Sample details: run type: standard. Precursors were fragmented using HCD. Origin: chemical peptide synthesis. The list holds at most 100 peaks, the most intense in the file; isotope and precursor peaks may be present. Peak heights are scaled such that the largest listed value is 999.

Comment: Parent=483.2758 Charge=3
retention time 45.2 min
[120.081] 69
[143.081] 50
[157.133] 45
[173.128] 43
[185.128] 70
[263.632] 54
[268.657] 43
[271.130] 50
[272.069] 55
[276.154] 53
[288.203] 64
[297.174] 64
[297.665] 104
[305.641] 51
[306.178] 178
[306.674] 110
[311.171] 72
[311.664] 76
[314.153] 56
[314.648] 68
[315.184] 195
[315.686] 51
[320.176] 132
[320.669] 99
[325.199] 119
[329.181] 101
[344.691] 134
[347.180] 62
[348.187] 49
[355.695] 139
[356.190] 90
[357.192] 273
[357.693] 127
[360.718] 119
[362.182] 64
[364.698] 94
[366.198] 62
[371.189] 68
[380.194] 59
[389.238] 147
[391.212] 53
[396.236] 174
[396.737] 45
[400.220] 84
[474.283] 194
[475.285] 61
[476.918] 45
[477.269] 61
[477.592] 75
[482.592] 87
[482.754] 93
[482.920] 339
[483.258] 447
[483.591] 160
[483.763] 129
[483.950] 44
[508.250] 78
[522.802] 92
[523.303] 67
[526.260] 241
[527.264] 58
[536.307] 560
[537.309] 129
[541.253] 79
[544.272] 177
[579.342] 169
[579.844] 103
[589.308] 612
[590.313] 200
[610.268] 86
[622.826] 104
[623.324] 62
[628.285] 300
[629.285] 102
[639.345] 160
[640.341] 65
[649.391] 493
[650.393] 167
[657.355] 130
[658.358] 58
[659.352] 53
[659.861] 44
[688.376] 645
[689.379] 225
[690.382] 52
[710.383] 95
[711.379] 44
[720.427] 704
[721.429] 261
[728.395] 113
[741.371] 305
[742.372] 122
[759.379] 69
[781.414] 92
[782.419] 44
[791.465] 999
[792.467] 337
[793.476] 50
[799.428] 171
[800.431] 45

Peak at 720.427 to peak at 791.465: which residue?
Measured gap 71.038 versus residue mass 71.037: a match to alanine (A).

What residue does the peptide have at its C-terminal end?
Residue: lysine (K).

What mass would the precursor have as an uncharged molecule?
Computed: 1446.806 Da. Method: (m/z − 1.00728) × 3.

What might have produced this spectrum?
1) EKAQSLAALFLEK (almost certain)

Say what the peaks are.
120.081 [imm. F], 143.081 [internal-AA], 157.133 [internal-LA-28], 185.128 [internal-LA], 263.632 [b_5-18^2], 268.657 [y_4^2], 276.154 [y_2], 311.171 [b_3-18], 320.176 [b_6-18^2], 320.669 [b_6-17^2], 325.199 [y_5^2], 329.181 [b_3], 355.695 [b_7-18^2], 356.190 [b_7-17^2], 360.718 [y_6^2], 364.698 [b_7^2], 389.238 [y_3], 391.212 [b_8-18^2], 396.236 [y_7^2], 396.737 [y_7^2 iso1], 400.220 [b_8^2], 477.269 [prec-18^3], 526.260 [b_5-18], 527.264 [b_5-18 iso1], 536.307 [y_4], 537.309 [y_4 iso1], 544.272 [b_5], 639.345 [b_6-18], 649.391 [y_5], 650.393 [y_5 iso1], 657.355 [b_6], 658.358 [b_6 iso1], 710.383 [b_7-18], 720.427 [y_6], 721.429 [y_6 iso1], 728.395 [b_7], 781.414 [b_8-18], 782.419 [b_8-18 iso1], 791.465 [y_7], 792.467 [y_7 iso1], 793.476 [y_7 iso2], 799.428 [b_8], 800.431 [b_8 iso1]

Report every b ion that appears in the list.
b3, b5, b6, b7 and b8.

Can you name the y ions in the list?
y2, y3, y4, y5, y6 and y7.

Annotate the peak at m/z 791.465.
It is y_7 at m/z 791.465: the last 7 residues (AALFLEK), charge 1+.